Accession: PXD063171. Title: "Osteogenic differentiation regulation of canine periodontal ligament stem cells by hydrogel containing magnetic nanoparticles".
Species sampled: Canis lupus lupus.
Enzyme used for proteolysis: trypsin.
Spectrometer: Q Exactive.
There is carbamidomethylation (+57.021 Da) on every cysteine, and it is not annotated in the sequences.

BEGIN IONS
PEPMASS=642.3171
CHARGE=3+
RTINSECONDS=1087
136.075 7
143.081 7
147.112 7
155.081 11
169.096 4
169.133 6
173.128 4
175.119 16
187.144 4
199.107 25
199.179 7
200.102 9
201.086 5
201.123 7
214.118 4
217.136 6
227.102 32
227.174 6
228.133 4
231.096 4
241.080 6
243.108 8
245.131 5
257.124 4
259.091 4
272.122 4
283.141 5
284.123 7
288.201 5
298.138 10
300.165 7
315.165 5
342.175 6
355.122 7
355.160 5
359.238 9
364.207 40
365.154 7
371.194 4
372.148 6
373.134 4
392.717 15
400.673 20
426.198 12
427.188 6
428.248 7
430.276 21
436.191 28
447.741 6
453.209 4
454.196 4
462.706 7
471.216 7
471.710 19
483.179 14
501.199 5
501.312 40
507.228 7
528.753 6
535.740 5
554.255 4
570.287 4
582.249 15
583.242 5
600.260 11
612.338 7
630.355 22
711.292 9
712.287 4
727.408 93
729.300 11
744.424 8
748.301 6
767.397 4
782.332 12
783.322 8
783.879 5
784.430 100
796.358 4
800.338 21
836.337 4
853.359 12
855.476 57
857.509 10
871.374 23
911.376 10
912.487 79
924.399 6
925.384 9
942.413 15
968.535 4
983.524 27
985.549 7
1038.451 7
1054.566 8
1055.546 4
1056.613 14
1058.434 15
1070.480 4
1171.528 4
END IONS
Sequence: EENQVEAAAAGAGPEAAALR (confidence 99%)
Mods: none; Theoretical neutral mass: 1923.9286 Da; Mass error: +0.4 ppm; Bond coverage: 17 of 19; Neutral mass: 1923.929 Da; Order not fixed by the main ion series: Q4-V5
Ions assigned:
143.081: internal AA
155.081: internal GP
175.119: y1
199.107: internal PE-CO
200.102: internal AAG
201.086: internal EA
214.118: internal AAA
227.102: internal PE
228.133: internal QV
231.096: a2
241.080: b2-H2O
243.108: internal NQ
257.124: internal AGAG
259.091: b2
272.122: internal EAA
283.141: internal GAGP
284.123: internal GPE
288.201: y2
298.138: internal PEA
342.175: internal NQV
355.122: b3-H2O
355.160: internal AGPE
359.238: y3
364.207: y7++
371.194: internal VEAA
372.148: internal ENQ
373.134: b3
392.717: y8++
430.276: y4
447.741: y10-H2O++
471.216: internal ENQV
483.179: b4-H2O
501.312: y5
582.249: b5-H2O
600.260: b5
612.338: y6-H2O
630.355: y6
711.292: b6-H2O
727.408: y7
729.300: b6
767.397: y8-NH3
782.332: b7-H2O
784.430: y8
800.338: b7
853.359: b8-H2O
871.374: b8
912.487: y10
924.399: b9-H2O
925.384: b9-NH3
942.413: b9
983.524: y11
1054.566: y12
1070.480: b11